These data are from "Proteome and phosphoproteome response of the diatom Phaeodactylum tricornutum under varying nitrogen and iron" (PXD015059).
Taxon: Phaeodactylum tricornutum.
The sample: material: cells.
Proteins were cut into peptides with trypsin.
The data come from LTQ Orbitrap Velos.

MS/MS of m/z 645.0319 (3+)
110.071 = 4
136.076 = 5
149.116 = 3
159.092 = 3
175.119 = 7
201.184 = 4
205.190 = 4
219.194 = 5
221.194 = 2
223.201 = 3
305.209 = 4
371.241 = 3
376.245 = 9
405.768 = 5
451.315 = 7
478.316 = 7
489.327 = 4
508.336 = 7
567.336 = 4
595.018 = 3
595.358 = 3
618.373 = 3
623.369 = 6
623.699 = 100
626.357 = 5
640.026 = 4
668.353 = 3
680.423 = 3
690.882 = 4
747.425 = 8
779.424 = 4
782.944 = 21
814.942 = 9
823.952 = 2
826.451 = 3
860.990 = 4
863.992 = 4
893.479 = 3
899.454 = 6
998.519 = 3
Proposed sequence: [+304.2054]-AIEM[+15.9949]AGTEILGRPVR
Reliability: confident, 99%
Other possibilities: none found
Theoretical neutral mass: 1932.0769 Da; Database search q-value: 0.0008; Source protein: RRM domain-containing protein (PTTT1_LOCUS30152, A0A8J9X591); Location: 77-91; Taxon: Phaeodactylum tricornutum; Measured neutral mass: 1932.074 Da
Peak annotations: {"623.699": "p-CH4SO(3+)", "376.245": "b1", "747.425": "y14-CH4SO(2+)", "175.119": "y1", "405.768": "y7(2+)", "779.424": "y14(2+)", "489.327": "b2", "567.336": "y5-NH3", "618.373": "b3", "371.241": "y3", "680.423": "y6-NH3", "893.479": "b6"}